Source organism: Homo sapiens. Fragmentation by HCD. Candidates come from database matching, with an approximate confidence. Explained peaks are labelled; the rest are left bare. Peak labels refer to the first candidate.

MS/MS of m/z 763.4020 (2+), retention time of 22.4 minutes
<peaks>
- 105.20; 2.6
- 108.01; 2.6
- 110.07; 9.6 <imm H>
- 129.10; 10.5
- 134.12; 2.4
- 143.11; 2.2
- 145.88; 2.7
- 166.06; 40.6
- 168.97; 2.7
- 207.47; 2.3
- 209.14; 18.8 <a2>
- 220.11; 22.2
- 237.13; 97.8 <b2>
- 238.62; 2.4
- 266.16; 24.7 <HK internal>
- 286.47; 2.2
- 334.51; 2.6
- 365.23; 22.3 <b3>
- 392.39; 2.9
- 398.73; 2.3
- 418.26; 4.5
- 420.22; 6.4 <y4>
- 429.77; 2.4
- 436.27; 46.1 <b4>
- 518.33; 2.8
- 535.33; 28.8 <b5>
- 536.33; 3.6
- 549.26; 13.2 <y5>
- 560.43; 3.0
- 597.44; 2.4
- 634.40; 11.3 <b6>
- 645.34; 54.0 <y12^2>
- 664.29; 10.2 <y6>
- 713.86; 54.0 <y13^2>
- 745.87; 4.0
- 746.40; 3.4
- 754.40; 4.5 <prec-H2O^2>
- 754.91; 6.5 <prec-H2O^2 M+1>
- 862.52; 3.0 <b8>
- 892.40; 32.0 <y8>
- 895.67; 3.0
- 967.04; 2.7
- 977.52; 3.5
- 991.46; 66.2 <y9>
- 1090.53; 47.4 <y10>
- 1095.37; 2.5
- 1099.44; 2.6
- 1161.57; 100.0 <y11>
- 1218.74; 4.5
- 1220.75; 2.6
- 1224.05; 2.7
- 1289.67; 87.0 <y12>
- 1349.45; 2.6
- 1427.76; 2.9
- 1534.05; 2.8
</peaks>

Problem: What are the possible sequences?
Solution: VHKAVVEVDESGTR - high, 99%